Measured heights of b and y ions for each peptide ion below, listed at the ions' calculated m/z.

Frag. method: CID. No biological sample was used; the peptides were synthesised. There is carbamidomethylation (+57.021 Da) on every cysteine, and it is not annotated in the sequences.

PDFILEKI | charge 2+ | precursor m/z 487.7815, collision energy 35
pic 213.0870 / 54 = b2
pic 260.1969 / 27 = y2
pic 360.1554 / 40 = b3
pic 381.7416 / 1 = y6 2+
pic 389.2395 / 19 = y3
pic 422.2342 / 22 = b7 2+
pic 439.2551 / 1 = y7 2+
pic 473.2395 / 32 = b4
pic 502.3235 / 41 = y4
pic 586.3235 / 21 = b5
pic 615.4076 / 32 = y5
pic 715.3661 / 56 = b6
pic 762.4760 / 100 = y6
pic 843.4611 / 30 = b7
pic 877.5029 / 25 = y7

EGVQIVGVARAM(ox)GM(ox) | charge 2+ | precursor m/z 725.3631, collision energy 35
pic 223.0747 / 2 = y2
pic 286.1397 / 2 = b3
pic 370.1101 / 5 = y3
pic 414.1983 / 6 = b4
pic 441.1472 / 9 = y4
pic 462.2255 / 2 = y9 2+
pic 505.2931 / 2 = b10 2+
pic 527.2824 / 14 = b5
pic 540.8116 / 3 = b11 2+
pic 582.7968 / 8 = y11 2+
pic 597.2484 / 46 = y5
pic 614.3293 / 8 = b12 2+
pic 626.3508 / 28 = b6
pic 632.3311 / 6 = y12 2+
pic 642.8401 / 5 = b13 2+
pic 660.8417 / 9 = y13 2+
pic 668.2855 / 80 = y6
pic 683.3723 / 11 = b7
pic 767.3539 / 14 = y7
pic 782.4407 / 21 = b8
pic 824.3753 / 100 = y8
pic 853.4778 / 14 = b9
pic 923.4437 / 56 = y9
pic 1009.5789 / 16 = b10
pic 1036.5278 / 13 = y10
pic 1080.6160 / 8 = b11
pic 1164.5864 / 2 = y11
pic 1227.6514 / 8 = b12
pic 1284.6729 / 1 = b13

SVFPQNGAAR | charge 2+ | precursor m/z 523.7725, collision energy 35
pic 175.1190 / 2 = y1
pic 187.1077 / 5 = b2
pic 246.1561 / 1 = y2
pic 334.1761 / 15 = b3
pic 357.1881 / 31 = y7 2+
pic 374.2146 / 3 = y4
pic 431.2289 / 100 = b4
pic 488.2576 / 3 = y5
pic 616.3162 / 2 = y6
pic 673.3304 / 1 = b6
pic 713.3689 / 50 = y7
pic 860.4373 / 11 = y8
pic 872.4261 / 1 = b9

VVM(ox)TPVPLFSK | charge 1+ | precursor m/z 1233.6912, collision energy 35
pic 381.2133 / 5 = y3
pic 447.2272 / 1 = b4
pic 544.2800 / 2 = b5
pic 591.3501 / 100 = y5
pic 643.3484 / 5 = b6
pic 690.4185 / 2 = y6
pic 740.4011 / 2 = b7
pic 787.4713 / 41 = y7
pic 853.4852 / 5 = b8
pic 888.5189 / 13 = y8
pic 1000.5536 / 8 = b9
pic 1035.5543 / 8 = y9
pic 1087.5856 / 5 = b10
pic 1134.6228 / 2 = y10